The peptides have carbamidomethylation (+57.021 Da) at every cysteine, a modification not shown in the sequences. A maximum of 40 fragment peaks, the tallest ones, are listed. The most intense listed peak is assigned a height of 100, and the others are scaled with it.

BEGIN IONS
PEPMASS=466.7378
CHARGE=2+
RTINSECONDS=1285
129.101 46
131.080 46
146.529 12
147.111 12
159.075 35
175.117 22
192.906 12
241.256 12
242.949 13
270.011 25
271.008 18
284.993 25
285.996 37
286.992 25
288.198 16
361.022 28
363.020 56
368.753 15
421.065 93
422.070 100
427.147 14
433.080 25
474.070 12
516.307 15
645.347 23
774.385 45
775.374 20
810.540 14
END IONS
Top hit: SAEEEVLR
ID confidence: 99%
Mods: none | Calculated monoisotopic mass: 931.4611 Da | Precursor mass error: -0.0 ppm | Cleavages seen: 5 of 7 | Measured neutral mass: 931.461 Da
Labelled peaks: 175.117 [y1+ +R]; 288.198 [y2+ +L]; 516.307 [y4+ +EV]; 645.347 [y5+ +E]; 774.385 [y6+ +E]; 159.075 [b2+ +SA]; 131.080 [a2+]

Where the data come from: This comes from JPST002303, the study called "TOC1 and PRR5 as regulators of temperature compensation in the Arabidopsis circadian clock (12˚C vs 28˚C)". The sample comes from Arabidopsis thaliana. The peptides come from proteins digested with trypsin. Fragmentation was carried out by HCD, with Orbitrap Exploris 480 as the instrument.